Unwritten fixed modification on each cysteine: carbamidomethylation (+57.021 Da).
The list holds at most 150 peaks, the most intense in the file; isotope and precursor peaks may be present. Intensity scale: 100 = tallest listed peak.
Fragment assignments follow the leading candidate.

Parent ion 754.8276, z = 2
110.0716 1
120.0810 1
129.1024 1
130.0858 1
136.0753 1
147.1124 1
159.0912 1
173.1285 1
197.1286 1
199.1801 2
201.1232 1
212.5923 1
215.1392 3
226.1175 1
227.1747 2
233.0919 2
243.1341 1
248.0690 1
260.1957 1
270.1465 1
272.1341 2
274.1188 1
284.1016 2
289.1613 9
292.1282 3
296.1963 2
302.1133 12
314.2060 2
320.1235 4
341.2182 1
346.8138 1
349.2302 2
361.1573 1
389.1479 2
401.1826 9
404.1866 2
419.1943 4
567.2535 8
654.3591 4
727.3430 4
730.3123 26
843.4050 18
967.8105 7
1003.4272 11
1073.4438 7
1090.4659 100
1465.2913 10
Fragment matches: 120.0810: imm. F | 136.0753: imm. Y | 233.0919: b2 | 248.0690: int SC | 272.1341: y2-NH3 | 289.1613: y2 | 292.1282: a3 | 302.1133: b3-H2O | 320.1235: b3 | 401.1826: b4-H2O | 404.1866: y3 | 419.1943: b4 | 567.2535: y4 | 730.3123: y5 | 843.4050: y6 | 1003.4272: y7 | 1073.4438: y8-NH3 | 1090.4659: y8
Best hit: (fo)-FGSVSCLYYDNR (good)
Mods: formylation on the N-terminus
Molecular formula: C66H93N17O22S
Calculated mass: 1507.6402 Da
Precursor error: +0.3 ppm
Bond coverage: 9 of 11
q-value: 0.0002
Neutral mass: 1507.641 Da
Order taken from the database: F1-G2, N11-R12

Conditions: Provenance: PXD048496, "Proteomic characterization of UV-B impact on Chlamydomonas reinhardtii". Derived from Chlamydomonas reinhardtii. Sample conditions: material: cells, membrane-enriched pellet; treatment: UV-B; time: 16 h; medium: High Salt Medium. Proteins were digested with trypsin. Tandem mass spectra were obtained on Q Exactive HF.